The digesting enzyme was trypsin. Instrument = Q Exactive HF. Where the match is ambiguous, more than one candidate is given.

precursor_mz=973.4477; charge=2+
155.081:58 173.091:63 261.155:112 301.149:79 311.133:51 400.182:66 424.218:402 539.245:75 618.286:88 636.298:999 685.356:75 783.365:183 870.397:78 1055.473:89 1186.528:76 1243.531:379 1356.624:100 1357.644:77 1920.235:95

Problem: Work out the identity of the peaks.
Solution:
261.16	y3 +GGK
424.22	y4 +Y
539.25	y5 +D
636.30	y6 +P
783.37	y7 +F
870.40	y8 +S
1055.47	y10 +AN
1186.53	y11 +M
1243.53	y12 +G
1356.62	y13 +L
173.09	b2 +AT
301.15	b4 +AG
618.29	y6-H2O
155.08	b2-H2O
685.36	b8-H2O

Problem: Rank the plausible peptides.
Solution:
1. ATAGSTTLGMANSFPDYGGK [0.99]

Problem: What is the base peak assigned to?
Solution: Ion: y6. m/z: 636.298. Corresponds to the last 6 residues (PDYGGK), charge 1+.

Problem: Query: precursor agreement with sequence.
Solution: The computed m/z is 973.4516; the error is therefore -4.1 ppm.